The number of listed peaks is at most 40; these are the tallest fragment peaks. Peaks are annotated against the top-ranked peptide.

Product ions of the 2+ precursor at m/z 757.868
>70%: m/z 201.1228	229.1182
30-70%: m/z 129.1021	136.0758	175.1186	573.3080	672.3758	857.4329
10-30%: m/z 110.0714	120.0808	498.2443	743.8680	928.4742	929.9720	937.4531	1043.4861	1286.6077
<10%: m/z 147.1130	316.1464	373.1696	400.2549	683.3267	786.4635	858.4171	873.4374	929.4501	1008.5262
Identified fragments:
y4	498.2443
y7	857.4329
y8	928.4742
y9	1043.4861
y12	1286.6077
b2	229.1182
b3	316.1464
b4	373.1696
a2	201.1228
internal PVYHW	683.3267
immonium H	110.0714
immonium Y	136.0758
Interpretation: VESGVDAPVYHWVG - 99%
Chemical formula: C70H99N17O21; Share of listed intensity explained: 54%; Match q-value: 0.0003; From protein: Uncharacterized protein (PP_0509, Q88QI3); Residues: 101-114; Residues whose order the peaks leave open: V1-E2, P8-Y10, H11-G14

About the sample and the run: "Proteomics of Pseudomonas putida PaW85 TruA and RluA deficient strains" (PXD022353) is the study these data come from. Derived from Pseudomonas putida KT2440. Sample details: strain: PaW85 (KT2440 isogenic); material: whole cells; genotype: wild type; medium: M9 glucose + casamino acids; time: mid-log phase. Proteins were proteolysed with trypsin. Instrument: LTQ Orbitrap XL.